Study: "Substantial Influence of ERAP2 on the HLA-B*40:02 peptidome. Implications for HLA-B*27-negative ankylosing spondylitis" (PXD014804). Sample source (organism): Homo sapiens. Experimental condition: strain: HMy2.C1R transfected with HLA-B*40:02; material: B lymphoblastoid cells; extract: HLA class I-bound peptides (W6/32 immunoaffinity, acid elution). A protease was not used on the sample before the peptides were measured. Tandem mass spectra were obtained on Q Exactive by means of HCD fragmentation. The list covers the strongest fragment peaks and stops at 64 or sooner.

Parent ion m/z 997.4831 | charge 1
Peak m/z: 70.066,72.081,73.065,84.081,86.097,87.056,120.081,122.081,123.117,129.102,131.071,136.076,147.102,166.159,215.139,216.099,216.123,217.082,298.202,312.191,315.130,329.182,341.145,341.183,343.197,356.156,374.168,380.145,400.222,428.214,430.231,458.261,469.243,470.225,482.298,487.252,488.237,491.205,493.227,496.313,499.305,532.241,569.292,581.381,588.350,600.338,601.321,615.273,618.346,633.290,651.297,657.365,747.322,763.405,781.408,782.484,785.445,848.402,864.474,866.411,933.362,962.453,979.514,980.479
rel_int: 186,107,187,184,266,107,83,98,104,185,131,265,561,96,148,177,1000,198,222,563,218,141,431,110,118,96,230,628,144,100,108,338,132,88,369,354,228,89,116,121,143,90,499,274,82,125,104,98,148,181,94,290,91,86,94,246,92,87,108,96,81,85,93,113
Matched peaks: y_6 618.346 | y_7 +Y 781.408 | b_2 +SE 217.082 | b_3 +Y 380.145 | b_4 +L 493.227 | b_6 +GT 651.297 | y_2-H2O 215.139 | y_3-H2O 329.182 | y_4-H2O 430.231 | y_5-H2O 487.252 | y_5-NH3 488.237 | y_6-H2O 600.338 | y_6-NH3 601.321 | y_7-H2O 763.405 | b_5-H2O 532.241 | b_6-H2O 633.290 | internal GTNT 374.168 | imm(L/I) 86.097 | imm(N) 87.056 | imm(Y) 136.076
Match: SEYLGTNTL (0.99)
Calculated mass: 996.4764 Da; Precursor error: -0.6 ppm; Intensity explained: 30%; Protein match: Zinc finger protein 597 (ZNF597, Q96LX8); Species: Homo sapiens; Measured neutral mass: 996.476 Da
Looks chimeric with: AENIPENPL [z=1] - b_3 315.130 | y_3 343.197 | b_4 428.214 | y_5 569.292